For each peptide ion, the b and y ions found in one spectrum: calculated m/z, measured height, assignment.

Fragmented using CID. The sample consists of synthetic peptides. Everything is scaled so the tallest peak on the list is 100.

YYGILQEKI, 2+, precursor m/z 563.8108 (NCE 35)
259.1526 : 0.2 [y4²⁺]
260.1969 : 4.1 [y2]
327.1339 : 23.4 [b2]
372.2367 : 0.7 [y6²⁺]
384.1554 : 12.2 [b3]
389.2395 : 5.7 [y3]
400.7475 : 0.4 [y7²⁺]
482.2791 : 5.0 [y8²⁺]
497.2395 : 16.1 [b4]
498.2635 : 18.9 [b8²⁺]
517.2980 : 11.4 [y4]
610.3235 : 10.0 [b5]
630.3821 : 36.4 [y5]
738.3821 : 6.1 [b6]
743.4662 : 5.1 [y6]
800.4876 : 100.0 [y7]
867.4247 : 9.9 [b7]
963.5510 : 4.8 [y8]
995.5197 : 10.0 [b8]

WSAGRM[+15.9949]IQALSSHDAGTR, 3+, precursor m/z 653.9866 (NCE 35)
202.6162 : 0.3 [y4²⁺]
260.1297 : 1.7 [y5²⁺]
274.1186 : 7.6 [b2]
276.1666 : 4.4 [y2]
279.6428 : 2.6 [b5²⁺]
328.6592 : 18.0 [y6²⁺]
333.1881 : 6.4 [y3]
345.1557 : 3.7 [b3]
353.1605 : 3.4 [b6²⁺]
372.1752 : 11.2 [y7²⁺]
402.1772 : 5.1 [b4]
404.2252 : 71.4 [y4]
409.7025 : 6.2 [b7²⁺]
415.6912 : 14.3 [y8²⁺]
472.2332 : 18.0 [y9²⁺]
473.7318 : 11.3 [b8²⁺]
507.7518 : 11.4 [y10²⁺]
509.2504 : 30.4 [b9²⁺]
519.2521 : 51.5 [y5]
565.7924 : 16.8 [b10²⁺]
609.3084 : 18.1 [b11²⁺]
628.3231 : 14.3 [y12²⁺]
656.3110 : 1.2 [y6]
701.8408 : 3.8 [y13²⁺]
705.3137 : 3.0 [b6]
721.3539 : 10.5 [b13²⁺]
743.3431 : 45.9 [y7]
778.8674 : 69.7 [b14²⁺]
779.8914 : 15.7 [y14²⁺]
808.4021 : 13.4 [y15²⁺]
814.3859 : 17.2 [b15²⁺]
818.3978 : 9.0 [b7]
830.3751 : 100.0 [y8]
842.8967 : 8.3 [b16²⁺]
843.9207 : 44.3 [y16²⁺]
887.4366 : 20.4 [y17²⁺]
943.4592 : 26.3 [y9]
946.4564 : 9.7 [b8]
1014.4963 : 18.4 [y10]
1017.4935 : 14.3 [b9]
1130.5775 : 7.8 [b10]
1142.5549 : 2.1 [y11]
1217.6095 : 3.1 [b11]
1255.6389 : 0.2 [y12]
1304.6416 : 4.6 [b12]
1402.6743 : 0.3 [y13]

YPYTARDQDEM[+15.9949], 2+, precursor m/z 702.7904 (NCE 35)
261.1234 : 14.1 [b2]
295.0958 : 6.6 [y2]
405.1584 : 0.4 [y6²⁺]
410.1228 : 6.7 [y3]
424.1867 : 10.8 [b3]
434.2034 : 0.7 [b7²⁺]
440.6769 : 0.7 [y7²⁺]
491.2007 : 0.8 [y8²⁺]
498.2327 : 2.4 [b8²⁺]
525.2344 : 7.6 [b4]
538.1813 : 10.3 [y4]
555.7462 : 20.2 [b9²⁺]
572.7324 : 17.5 [y9²⁺]
620.2675 : 32.8 [b10²⁺]
621.2588 : 100.0 [y10²⁺]
653.2083 : 10.2 [y5]
752.3726 : 14.6 [b6]
809.3094 : 15.8 [y6]
867.3995 : 23.2 [b7]
880.3465 : 27.5 [y7]
981.3942 : 48.7 [y8]
995.4581 : 14.8 [b8]
1110.4851 : 26.3 [b9]
1144.4575 : 37.8 [y9]
1239.5277 : 26.5 [b10]
1241.5103 : 3.3 [y10]

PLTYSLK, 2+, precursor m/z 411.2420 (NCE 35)
147.1128 : 3.3 [y1]
211.1441 : 18.5 [b2]
260.1969 : 1.1 [y2]
306.1736 : 0.2 [y5²⁺]
312.1918 : 4.1 [b3]
347.2289 : 2.5 [y3]
362.7156 : 0.3 [y6²⁺]
475.2551 : 0.8 [b4]
510.2922 : 7.4 [y4]
562.2871 : 1.3 [b5]
611.3399 : 100.0 [y5]
675.3712 : 1.3 [b6]
724.4240 : 23.5 [y6]

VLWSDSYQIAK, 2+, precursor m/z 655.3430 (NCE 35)
213.1598 : 8.6 [b2]
218.1499 : 4.9 [y2]
331.2340 : 6.0 [y3]
355.1976 : 0.9 [y6²⁺]
399.2391 : 6.6 [b3]
459.2926 : 4.6 [y4]
486.2711 : 7.4 [b4]
549.2667 : 100.0 [y9²⁺]
601.2980 : 5.8 [b5]
605.8088 : 9.4 [y10²⁺]
622.3559 : 8.5 [y5]
688.3301 : 2.4 [b6]
709.3879 : 10.0 [y6]
824.4149 : 17.4 [y7]
851.3934 : 3.3 [b7]
911.4469 : 38.7 [y8]
979.4520 : 6.4 [b8]
1092.5360 : 11.1 [b9]
1097.5262 : 69.1 [y9]
1163.5731 : 11.1 [b10]
1210.6102 : 0.7 [y10]

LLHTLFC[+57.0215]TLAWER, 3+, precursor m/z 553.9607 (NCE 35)
175.1190 : 4.0 [y1]
227.1754 : 1.5 [b2]
233.1446 : 1.2 [b4²⁺]
245.6241 : 1.3 [y3²⁺]
281.1426 : 5.2 [y4²⁺]
304.1616 : 7.7 [y2]
337.6847 : 10.2 [y5²⁺]
363.2209 : 1.6 [b6²⁺]
364.2343 : 1.5 [b3]
388.2085 : 5.6 [y6²⁺]
443.2362 : 19.4 [b7²⁺]
465.2820 : 1.8 [b4]
468.2238 : 5.1 [y7²⁺]
490.2408 : 72.6 [y3]
493.7600 : 37.3 [b8²⁺]
541.7581 : 61.6 [y8²⁺]
561.2780 : 100.0 [y4]
578.3661 : 3.1 [b5]
585.8206 : 44.7 [b10²⁺]
598.3000 : 0.5 [y9²⁺]
648.8239 : 0.9 [y10²⁺]
674.3621 : 18.2 [y5]
678.8603 : 4.7 [b11²⁺]
717.3533 : 2.8 [y11²⁺]
725.4344 : 4.5 [b6]
743.3816 : 4.5 [b12²⁺]
775.4097 : 14.8 [y6]
885.4651 : 6.6 [b7]
935.4404 : 1.4 [y7]
986.5128 : 11.2 [b8]
1082.5088 : 0.2 [y8]
1099.5969 : 1.8 [b9]
1170.6340 : 1.1 [b10]
1356.7133 : 0.1 [b11]

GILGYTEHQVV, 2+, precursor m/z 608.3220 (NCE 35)
171.1128 : 0.1 [b2]
217.1547 : 1.7 [y2]
284.1969 : 2.7 [b3]
341.2183 : 2.2 [b4]
345.2133 : 1.6 [y3]
436.2191 : 0.8 [b8²⁺]
438.2165 : 0.1 [y7²⁺]
466.7273 : 0.3 [y8²⁺]
482.2722 : 2.5 [y4]
500.2484 : 7.4 [b9²⁺]
504.2816 : 4.9 [b5]
523.2693 : 20.8 [y9²⁺]
549.7825 : 100.0 [b10²⁺]
579.8113 : 2.5 [y10²⁺]
712.3624 : 7.5 [y6]
734.3719 : 0.9 [b7]
871.4308 : 2.3 [b8]
875.4258 : 2.8 [y7]
932.4472 : 12.0 [y8]
999.4894 : 8.7 [b9]
1045.5312 : 2.9 [y9]
1098.5579 : 6.0 [b10]

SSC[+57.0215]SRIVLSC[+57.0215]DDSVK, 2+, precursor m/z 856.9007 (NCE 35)
246.1812 : 1.7 [y2]
333.2133 : 24.1 [y3]
335.1020 : 2.2 [b3]
422.1340 : 6.4 [b4]
448.2402 : 36.0 [y4]
452.2395 : 4.5 [b8²⁺]
462.2106 : 2.7 [y8²⁺]
563.2672 : 8.1 [y5]
568.2868 : 2.3 [y10²⁺]
578.2351 : 27.3 [b5]
633.2843 : 5.9 [b11²⁺]
646.3373 : 12.4 [y11²⁺]
689.8534 : 7.5 [y12²⁺]
691.3192 : 29.1 [b6]
723.2978 : 15.8 [y6]
734.3138 : 41.6 [b13²⁺]
769.8687 : 15.3 [y13²⁺]
783.8480 : 18.4 [b14²⁺]
790.3876 : 87.7 [b7]
810.3298 : 71.5 [y7]
813.3847 : 44.4 [y14²⁺]
903.4717 : 100.0 [b8]
923.4139 : 43.7 [y8]
990.5037 : 25.5 [b9]
1022.4823 : 20.5 [y9]
1135.5664 : 17.0 [y10]
1150.5343 : 23.8 [b10]
1265.5613 : 90.5 [b11]
1378.6995 : 0.7 [y12]
1380.5883 : 96.3 [b12]
1467.6202 : 40.8 [b13]
1538.7301 : 13.3 [y13]
1566.6887 : 45.8 [b14]

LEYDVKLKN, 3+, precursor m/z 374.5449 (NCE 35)
131.0815 : 0.1 [y2²⁺]
133.0608 : 0.8 [y1]
187.6235 : 0.3 [y3²⁺]
243.1339 : 19.8 [b2]
251.6710 : 1.4 [y4²⁺]
261.1557 : 0.7 [y2]
301.2052 : 100.0 [y5²⁺]
358.7187 : 1.7 [y6²⁺]
374.6974 : 0.2 [b6²⁺]
406.1973 : 0.8 [b3]
440.2504 : 57.5 [y7²⁺]
495.2870 : 0.7 [b8²⁺]
502.3347 : 1.1 [y4]
504.7717 : 18.3 [y8²⁺]
521.2242 : 23.1 [b4]
601.4032 : 1.2 [y5]
620.2926 : 0.5 [b5]
716.4301 : 0.3 [y6]
748.3876 : 0.2 [b6]
861.4716 : 0.1 [b7]
879.4935 : 0.1 [y7]

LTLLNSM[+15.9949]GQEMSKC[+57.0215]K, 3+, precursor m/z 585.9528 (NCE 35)
215.1390 : 6.3 [b2]
218.1228 : 0.1 [y3²⁺]
307.1435 : 0.5 [y2]
327.1591 : 0.8 [y5²⁺]
328.2231 : 1.9 [b3]
435.2384 : 11.5 [y3]
441.3072 : 2.4 [b4]
455.7097 : 0.7 [y7²⁺]
484.2204 : 0.6 [y8²⁺]
522.2704 : 1.1 [y4]
555.3501 : 2.0 [b5]
557.7381 : 4.2 [y9²⁺]
601.2542 : 5.6 [y10²⁺]
642.3821 : 0.3 [b6]
653.3109 : 3.6 [y5]
658.2756 : 31.4 [y11²⁺]
714.8176 : 34.6 [y12²⁺]
725.3574 : 0.9 [b13²⁺]
771.3597 : 100.0 [y13²⁺]
782.3535 : 0.3 [y6]
789.4175 : 0.5 [b7]
805.3727 : 0.8 [b14²⁺]
821.8835 : 18.6 [y14²⁺]
846.4390 : 0.2 [b8]
910.4121 : 0.4 [y7]
967.4336 : 0.1 [y8]
974.4976 : 0.1 [b9]
1114.4690 : 0.1 [y9]
1201.5010 : 0.1 [y10]
1315.5439 : 0.1 [y11]

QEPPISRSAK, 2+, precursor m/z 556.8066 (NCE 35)
218.1499 : 0.1 [y2]
258.1085 : 2.7 [b2]
305.1819 : 0.2 [y3]
331.2032 : 0.1 [y6²⁺]
355.1612 : 0.4 [b3]
379.7296 : 0.6 [y7²⁺]
428.2560 : 22.5 [y8²⁺]
452.2140 : 0.4 [b4]
461.2831 : 0.5 [y4]
483.7538 : 2.2 [b9²⁺]
548.3151 : 100.0 [y5]
565.2980 : 0.1 [b5]
652.3301 : 0.1 [b6]
661.3992 : 0.2 [y6]
758.4519 : 1.0 [y7]
808.4312 : 0.1 [b7]
855.5047 : 8.7 [y8]
895.4632 : 0.1 [b8]
966.5003 : 1.6 [b9]
984.5472 : 0.6 [y9]